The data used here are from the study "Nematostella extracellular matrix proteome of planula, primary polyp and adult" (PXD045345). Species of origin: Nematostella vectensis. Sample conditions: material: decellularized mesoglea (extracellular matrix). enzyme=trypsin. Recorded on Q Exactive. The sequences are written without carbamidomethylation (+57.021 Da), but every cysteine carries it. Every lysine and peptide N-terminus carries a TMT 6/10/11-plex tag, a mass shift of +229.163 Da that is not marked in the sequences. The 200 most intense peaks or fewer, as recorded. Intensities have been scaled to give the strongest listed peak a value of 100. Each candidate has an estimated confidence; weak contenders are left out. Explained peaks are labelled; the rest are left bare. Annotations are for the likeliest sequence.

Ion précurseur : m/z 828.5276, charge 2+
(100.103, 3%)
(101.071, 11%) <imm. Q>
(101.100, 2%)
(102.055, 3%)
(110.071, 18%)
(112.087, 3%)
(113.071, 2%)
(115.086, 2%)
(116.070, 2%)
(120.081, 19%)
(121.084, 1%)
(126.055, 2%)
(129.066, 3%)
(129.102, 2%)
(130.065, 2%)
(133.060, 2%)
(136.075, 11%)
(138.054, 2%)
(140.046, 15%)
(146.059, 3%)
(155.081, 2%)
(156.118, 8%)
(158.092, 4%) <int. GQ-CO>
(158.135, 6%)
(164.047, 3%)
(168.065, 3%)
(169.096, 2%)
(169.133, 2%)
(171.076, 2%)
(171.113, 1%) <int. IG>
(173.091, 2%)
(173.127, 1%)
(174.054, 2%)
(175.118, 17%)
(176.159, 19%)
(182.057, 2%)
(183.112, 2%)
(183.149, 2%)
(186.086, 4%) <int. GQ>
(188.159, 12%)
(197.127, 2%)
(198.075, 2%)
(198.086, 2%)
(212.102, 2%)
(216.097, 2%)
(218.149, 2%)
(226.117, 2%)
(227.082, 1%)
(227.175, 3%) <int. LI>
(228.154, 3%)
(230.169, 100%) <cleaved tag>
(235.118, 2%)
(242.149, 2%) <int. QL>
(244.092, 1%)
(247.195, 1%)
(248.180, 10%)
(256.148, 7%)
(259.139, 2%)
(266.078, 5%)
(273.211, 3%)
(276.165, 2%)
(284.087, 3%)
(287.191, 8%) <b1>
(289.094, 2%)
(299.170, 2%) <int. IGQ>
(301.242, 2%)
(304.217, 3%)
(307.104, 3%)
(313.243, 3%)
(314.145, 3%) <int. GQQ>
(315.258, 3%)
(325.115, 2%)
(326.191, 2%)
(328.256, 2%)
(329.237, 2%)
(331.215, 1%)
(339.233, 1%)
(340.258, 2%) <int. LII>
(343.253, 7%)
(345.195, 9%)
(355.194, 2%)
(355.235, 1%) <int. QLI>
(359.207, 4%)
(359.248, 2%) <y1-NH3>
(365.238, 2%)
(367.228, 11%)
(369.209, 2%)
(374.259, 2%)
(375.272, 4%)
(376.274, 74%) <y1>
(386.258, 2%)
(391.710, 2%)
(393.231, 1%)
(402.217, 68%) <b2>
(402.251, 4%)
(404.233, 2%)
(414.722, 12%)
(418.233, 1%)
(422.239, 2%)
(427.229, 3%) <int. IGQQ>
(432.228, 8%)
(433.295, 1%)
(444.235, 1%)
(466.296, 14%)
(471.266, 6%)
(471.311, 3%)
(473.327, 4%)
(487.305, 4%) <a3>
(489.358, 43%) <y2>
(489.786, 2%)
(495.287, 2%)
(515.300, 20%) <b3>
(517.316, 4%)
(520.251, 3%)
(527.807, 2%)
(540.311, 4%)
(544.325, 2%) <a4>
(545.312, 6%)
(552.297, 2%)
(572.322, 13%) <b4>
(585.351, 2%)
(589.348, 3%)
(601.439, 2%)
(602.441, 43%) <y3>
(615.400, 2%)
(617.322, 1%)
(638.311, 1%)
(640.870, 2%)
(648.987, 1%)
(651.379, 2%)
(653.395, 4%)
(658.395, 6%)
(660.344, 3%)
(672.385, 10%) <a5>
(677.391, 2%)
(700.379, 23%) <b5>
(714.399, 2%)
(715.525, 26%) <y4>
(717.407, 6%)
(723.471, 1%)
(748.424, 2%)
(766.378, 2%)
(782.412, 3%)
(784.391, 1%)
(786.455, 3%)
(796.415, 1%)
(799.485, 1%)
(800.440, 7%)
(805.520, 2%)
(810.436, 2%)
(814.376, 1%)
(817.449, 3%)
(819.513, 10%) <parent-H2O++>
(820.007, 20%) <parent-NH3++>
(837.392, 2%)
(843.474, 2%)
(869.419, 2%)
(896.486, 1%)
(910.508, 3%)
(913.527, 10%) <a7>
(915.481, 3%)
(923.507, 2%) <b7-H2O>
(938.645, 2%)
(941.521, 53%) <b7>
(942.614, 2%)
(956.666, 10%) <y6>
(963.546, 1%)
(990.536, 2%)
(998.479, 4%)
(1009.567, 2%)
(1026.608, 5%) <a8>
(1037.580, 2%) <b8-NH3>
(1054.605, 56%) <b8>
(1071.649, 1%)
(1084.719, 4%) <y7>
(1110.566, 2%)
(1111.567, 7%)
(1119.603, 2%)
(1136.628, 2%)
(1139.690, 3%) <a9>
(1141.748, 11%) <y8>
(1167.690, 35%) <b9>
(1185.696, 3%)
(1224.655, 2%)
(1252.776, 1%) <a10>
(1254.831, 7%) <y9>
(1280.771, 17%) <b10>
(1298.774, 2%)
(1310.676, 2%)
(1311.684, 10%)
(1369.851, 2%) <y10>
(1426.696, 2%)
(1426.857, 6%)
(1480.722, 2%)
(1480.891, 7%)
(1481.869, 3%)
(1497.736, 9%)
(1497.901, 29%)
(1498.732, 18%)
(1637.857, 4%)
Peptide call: GDIGQQLIIIK
Posterior probability: 0.95
Modifications: only the fixed ones
Chemical formula: C70[13C]8H136N16[15N]2O20
Calculated mass: 1655.0387 Da
Error: +1.2 ppm
Bond coverage: 9 of 10
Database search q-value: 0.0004
Stretches of unproven order: Q6-L7